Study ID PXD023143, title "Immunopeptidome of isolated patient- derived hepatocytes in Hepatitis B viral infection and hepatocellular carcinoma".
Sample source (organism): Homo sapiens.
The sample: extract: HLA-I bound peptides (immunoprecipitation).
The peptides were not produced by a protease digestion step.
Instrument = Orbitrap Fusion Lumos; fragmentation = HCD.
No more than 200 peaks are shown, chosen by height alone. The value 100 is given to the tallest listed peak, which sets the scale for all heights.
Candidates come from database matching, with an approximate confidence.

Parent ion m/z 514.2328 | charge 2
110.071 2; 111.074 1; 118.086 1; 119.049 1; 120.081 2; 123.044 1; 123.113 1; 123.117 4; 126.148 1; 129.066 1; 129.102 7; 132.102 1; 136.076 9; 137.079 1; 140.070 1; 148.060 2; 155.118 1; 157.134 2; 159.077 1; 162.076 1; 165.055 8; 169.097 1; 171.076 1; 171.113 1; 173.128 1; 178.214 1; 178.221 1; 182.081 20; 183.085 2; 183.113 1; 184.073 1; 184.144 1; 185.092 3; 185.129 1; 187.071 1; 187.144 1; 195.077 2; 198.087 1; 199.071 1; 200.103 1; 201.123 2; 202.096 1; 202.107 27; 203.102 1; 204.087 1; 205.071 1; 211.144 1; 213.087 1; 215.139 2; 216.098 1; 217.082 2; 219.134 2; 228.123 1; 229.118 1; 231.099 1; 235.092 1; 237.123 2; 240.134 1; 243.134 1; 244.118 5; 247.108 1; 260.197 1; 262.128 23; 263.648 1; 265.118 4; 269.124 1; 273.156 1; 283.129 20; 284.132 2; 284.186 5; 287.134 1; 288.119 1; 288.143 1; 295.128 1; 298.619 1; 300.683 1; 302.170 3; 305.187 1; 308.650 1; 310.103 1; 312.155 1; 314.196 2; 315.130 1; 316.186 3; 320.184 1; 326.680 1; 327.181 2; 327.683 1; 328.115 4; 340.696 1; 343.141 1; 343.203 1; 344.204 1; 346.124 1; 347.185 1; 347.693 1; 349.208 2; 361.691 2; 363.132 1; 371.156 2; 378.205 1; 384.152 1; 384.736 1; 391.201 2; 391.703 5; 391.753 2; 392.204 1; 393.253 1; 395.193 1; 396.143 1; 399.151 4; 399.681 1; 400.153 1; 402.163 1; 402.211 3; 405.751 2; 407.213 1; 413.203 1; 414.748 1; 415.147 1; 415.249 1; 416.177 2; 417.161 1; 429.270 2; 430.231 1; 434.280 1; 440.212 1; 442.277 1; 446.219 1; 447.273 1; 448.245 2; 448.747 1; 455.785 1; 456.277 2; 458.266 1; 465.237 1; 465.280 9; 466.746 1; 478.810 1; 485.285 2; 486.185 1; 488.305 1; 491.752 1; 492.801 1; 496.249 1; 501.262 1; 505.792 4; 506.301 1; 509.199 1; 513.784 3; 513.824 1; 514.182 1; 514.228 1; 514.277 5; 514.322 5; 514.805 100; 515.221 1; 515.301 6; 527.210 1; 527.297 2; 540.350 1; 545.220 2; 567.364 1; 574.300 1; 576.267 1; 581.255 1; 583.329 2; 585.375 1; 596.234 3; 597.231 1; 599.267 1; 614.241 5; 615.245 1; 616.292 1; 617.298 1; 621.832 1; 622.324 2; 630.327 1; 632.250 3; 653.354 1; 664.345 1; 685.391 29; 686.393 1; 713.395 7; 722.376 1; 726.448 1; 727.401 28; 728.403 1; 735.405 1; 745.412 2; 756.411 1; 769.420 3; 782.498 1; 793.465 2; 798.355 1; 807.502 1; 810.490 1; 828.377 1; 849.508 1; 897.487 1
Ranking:
- ETDAQSITY, probability 0.99
Modifications: none
Chemical formula: C43H66N10O19
Calculated monoisotopic mass: 1026.4506 Da
Precursor error: +0.5 ppm
Backbone bonds with an ion: 7 of 8
Protein match: Protein ENTREP3 (ENTREP3, P81408)
Protein positions: 260-268
Species: Homo sapiens
Measured neutral mass: 1026.451 Da
Order taken from the database: E1-T2
Peak labels:
immonium Y: 136.076
immonium Y iso1: 137.079
y1: 182.081
y1 iso1: 183.085
a2: 203.102
b2-H2O: 213.087
b2: 231.099
y2-H2O: 265.118
int. AQS-H2O: 269.124
y2: 283.129
y2 iso1: 284.132
int. AQS: 287.134
int. TDA: 288.119
int. SIT: 302.170
int. DAQ: 315.130
b3-H2O: 328.115
b3: 346.124
y3-H2O: 378.205
b4-H2O: 399.151
b4-H2O iso1: 400.153
int. DAQS: 402.163
int. TDAQ: 416.177
b4: 417.161
int. QSIT: 430.231
y4-H2O: 465.237
b5-H2O: 527.210
b5: 545.220
b6-H2O: 614.241
b6-H2O iso1: 615.245
b6: 632.250
b8-H2O: 828.377